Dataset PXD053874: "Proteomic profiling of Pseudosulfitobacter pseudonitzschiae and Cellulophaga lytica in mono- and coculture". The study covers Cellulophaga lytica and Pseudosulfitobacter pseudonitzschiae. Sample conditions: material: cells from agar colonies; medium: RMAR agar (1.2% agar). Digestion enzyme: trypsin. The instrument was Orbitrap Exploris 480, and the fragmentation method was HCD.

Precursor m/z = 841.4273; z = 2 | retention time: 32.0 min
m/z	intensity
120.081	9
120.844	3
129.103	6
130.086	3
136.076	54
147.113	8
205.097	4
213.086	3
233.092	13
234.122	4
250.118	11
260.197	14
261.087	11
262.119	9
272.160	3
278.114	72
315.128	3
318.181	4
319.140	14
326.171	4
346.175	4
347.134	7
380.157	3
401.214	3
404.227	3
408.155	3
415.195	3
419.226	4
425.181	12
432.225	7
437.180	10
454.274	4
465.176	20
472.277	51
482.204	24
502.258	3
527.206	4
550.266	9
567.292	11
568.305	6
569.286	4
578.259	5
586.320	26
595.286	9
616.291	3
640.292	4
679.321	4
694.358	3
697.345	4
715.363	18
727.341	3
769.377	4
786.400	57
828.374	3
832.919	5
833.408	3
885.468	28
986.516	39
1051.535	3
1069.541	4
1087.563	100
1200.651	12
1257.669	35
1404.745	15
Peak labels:
1087.563 → y10
278.114 → b2
786.400 → y7
136.076 → imm Y
472.277 → y4
986.516 → y9
1257.669 → y12
885.468 → y8
586.320 → y5
482.204 → b4
465.176 → b4-NH3
715.363 → y6
1404.745 → y13
260.197 → y2
319.140 → int NFG
1200.651 → y11
425.181 → b3
250.118 → a2
567.292 → a5
261.087 → b2-NH3
262.119 → int NF
120.081 → imm F
595.286 → b5
147.113 → y1
432.225 → int NFGI
568.305 → y5-H2O
129.103 → y1-H2O
578.259 → b5-NH3
832.919 → p-NH3++
234.122 → int NF-CO
419.226 → int FGIT
318.181 → int FGI
769.377 → y7-NH3
205.097 → int FG
326.171 → int PDI
315.128 → int AEN
130.086 → y1-NH3
408.155 → b3-NH3
272.160 → int GIT
213.086 → int PD
694.358 → y13-NH3++
Putative peptide: YNFGITTVAENPDIK
Estimated confidence: high
Mods: none
Chemical formula: C76H116N18O25
Precursor mass error: +2.5 ppm
Matched intensity: 88%
Cleavages seen: 12 of 14
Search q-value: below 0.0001
Species: Cellulophaga lytica
Residues whose order the peaks leave open: Y1-N2, P12-D13